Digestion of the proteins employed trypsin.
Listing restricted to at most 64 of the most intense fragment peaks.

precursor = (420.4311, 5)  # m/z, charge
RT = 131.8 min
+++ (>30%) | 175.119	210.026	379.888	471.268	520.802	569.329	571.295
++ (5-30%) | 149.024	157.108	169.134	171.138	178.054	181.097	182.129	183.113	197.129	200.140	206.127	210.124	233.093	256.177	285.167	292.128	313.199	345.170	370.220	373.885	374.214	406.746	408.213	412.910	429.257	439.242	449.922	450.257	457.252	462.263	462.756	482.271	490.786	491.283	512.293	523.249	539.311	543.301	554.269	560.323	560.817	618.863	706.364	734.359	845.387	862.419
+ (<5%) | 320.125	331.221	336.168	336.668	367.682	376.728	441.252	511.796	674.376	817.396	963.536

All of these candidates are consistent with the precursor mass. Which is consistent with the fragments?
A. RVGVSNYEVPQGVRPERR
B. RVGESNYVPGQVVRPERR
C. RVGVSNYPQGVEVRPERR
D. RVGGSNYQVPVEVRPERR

RVGGSNYQVPVEVRPERR, option D.

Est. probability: 99%
Identified fragments: 175.119 is y1, 331.221 is y2, 406.746 is y6++, 471.268 is y7++, 520.802 is y8++, 569.329 is y9++, 379.888 is y9+++, 618.863 is y10++, 412.910 is y10+++, 256.177 is b2, 313.199 is b3, 370.220 is b4, 457.252 is b5, 571.295 is b6, 734.359 is b7, 367.682 is b7++, 862.419 is b8, 157.108 is y1-H2O, 462.263 is y7-H2O++, 462.756 is y7-NH3++, 511.796 is y8-H2O++, 512.293 is y8-NH3++, 560.323 is y9-H2O++, 560.817 is y9-NH3++, 674.376 is y11-NH3++, 439.242 is b5-H2O, 554.269 is b6-NH3, 845.387 is b8-NH3, 429.257 is a5, 543.301 is a6, 706.364 is a7, 169.134 is int(VP-CO), 197.129 is int(VP), 292.128 is int(YQ), 482.271 is int(EVRP)